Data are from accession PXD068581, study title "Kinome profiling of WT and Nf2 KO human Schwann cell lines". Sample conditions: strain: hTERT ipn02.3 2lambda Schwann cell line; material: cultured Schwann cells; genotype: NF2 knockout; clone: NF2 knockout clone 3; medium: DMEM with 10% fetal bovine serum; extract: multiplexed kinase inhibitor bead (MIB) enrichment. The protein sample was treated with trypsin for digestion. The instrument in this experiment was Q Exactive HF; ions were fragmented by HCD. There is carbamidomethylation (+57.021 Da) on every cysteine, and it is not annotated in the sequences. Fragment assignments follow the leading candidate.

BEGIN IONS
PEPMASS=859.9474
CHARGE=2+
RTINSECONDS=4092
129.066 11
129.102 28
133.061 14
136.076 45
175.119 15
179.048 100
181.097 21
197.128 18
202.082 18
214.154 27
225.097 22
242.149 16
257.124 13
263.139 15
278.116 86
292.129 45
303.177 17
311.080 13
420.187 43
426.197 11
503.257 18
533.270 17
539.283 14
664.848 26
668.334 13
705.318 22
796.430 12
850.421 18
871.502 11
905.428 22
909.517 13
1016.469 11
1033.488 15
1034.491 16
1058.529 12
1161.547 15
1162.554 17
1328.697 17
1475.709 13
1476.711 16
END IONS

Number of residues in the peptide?
Length: 16 residues.

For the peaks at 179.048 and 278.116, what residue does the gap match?
The gap equals 99.068 and corresponds to valine (V), which has a residue mass of 99.068.

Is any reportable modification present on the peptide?
Modifications to report: none.

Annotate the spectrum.
- y1+, 179.048
- y2+, 278.116
- b2+, 292.129
- imm(Y), 136.076
- b3+, 420.187
- internal-QL-CO, 214.154
- b13++, 664.848
- internal-GSG, 202.082
- b13+, 1328.697
- b4+, 533.270
- internal-QL, 242.149
- internal-QQ, 257.124
- y11+, 1058.529
- internal-GA, 129.066
- b7+, 871.502

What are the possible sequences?
YQQLKPIGSGAQGIVC (confidence 0.99)